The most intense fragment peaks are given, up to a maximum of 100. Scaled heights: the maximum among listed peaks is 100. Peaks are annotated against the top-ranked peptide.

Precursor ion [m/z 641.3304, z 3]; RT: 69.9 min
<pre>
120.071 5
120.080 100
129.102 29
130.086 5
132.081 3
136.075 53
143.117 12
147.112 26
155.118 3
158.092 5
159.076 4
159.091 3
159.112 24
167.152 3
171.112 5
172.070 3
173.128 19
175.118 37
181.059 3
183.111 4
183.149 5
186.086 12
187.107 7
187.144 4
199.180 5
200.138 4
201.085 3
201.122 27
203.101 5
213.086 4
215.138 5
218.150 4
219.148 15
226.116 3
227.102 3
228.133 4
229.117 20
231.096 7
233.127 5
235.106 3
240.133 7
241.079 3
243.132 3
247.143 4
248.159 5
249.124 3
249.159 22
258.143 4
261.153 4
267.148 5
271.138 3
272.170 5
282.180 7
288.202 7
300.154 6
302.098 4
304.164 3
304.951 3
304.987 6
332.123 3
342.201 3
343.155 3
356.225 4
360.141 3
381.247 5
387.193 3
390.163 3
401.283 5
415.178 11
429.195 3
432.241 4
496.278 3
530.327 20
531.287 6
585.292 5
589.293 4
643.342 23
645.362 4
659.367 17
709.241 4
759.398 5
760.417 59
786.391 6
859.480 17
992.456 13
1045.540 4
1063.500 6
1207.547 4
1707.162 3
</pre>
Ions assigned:
y1 +R: 175.118
y2 +L: 288.202
y3 +I: 401.283
y4 +E: 530.327
y5 +E: 659.367
y6 +T: 760.417
y7 +V: 859.480
y9 +DA: 1045.540
b3 +KQV: 356.225
b6 +SAE: 643.342
b9 +FSD: 992.456
b10 +A: 1063.500
y1-NH3: 158.092
b2-NH3: 240.133
b2-H2O 2+: 120.080
b5-H2O: 496.278
b7-NH3 2+: 387.193
int. VSA: 258.143
int. TEE: 360.141
Peptide call: KQVSAEFSDAVTEEILR (99%)
PTMs: none | Chemical formula: C83H136N22O30 | Calculated monoisotopic mass: 1920.9793 Da | Precursor mass error: -5.1 ppm | Share of listed intensity explained: 40% | Cleavages seen: 11 of 16 | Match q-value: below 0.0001 | From protein: Prolyl 3-hydroxylase OGFOD1 (Ogfod1, Q3U0K8) | Precursor neutral mass: 1920.969 Da

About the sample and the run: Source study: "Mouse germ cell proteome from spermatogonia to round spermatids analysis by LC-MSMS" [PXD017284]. Taxonomy: Mus musculus. Conditions of this sample: material: male germ cells; fraction: fraction 1. Proteins were proteolysed with trypsin. Spectra from Q Exactive HF, fragmentation method HCD.